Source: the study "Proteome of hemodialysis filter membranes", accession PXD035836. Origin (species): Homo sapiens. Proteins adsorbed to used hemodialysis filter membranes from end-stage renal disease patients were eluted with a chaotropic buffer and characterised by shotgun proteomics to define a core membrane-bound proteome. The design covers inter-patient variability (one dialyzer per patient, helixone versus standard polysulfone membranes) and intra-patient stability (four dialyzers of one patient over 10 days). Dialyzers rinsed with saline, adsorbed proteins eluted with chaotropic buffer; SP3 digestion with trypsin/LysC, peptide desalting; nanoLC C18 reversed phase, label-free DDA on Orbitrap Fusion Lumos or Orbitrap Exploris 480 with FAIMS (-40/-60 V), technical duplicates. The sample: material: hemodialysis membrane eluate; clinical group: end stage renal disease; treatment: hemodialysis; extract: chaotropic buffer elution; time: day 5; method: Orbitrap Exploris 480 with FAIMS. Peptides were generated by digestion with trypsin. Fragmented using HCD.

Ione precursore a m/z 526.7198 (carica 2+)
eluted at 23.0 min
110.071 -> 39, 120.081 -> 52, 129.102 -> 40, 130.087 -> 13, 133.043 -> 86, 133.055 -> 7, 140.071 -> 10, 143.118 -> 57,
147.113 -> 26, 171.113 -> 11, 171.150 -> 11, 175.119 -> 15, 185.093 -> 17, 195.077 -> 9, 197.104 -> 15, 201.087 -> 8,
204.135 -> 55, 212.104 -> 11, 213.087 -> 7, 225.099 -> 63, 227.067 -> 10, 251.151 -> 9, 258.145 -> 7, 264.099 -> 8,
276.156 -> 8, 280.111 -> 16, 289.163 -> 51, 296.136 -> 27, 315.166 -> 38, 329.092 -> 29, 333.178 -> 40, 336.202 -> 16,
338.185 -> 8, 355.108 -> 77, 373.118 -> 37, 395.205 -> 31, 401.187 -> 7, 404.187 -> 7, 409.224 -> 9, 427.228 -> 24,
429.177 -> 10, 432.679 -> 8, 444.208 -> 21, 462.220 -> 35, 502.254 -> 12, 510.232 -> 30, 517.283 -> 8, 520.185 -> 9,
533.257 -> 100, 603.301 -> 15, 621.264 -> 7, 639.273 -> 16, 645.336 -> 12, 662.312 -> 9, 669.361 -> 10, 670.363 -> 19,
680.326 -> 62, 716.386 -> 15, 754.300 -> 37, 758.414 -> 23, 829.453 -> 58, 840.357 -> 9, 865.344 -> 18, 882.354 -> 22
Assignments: 147.113 y1 +K, 204.135 y2 +G, 333.178 y3 +E, 462.220 y4 +E, 533.257 y5 +A, 680.326 y6 +F, 840.357 y7 +C[+57.0215], 213.087 b2 +[-18.0106]-ET, 373.118 b3 +C[+57.0215], 520.185 b4 +F, 129.102 y1-18, 130.087 y1-17, 315.166 y3-18, 444.208 y4-18, 662.312 y6-18, 195.077 b2-18, 355.108 b3-18, 185.093 a2, 120.081 imm(F), 133.043 imm(C(cam))
Hits: {"[-18.0106]-ETC[+57.0215]FAEEGK": 0.75, "none of these": 0.25}
Observed mass: 1051.425 Da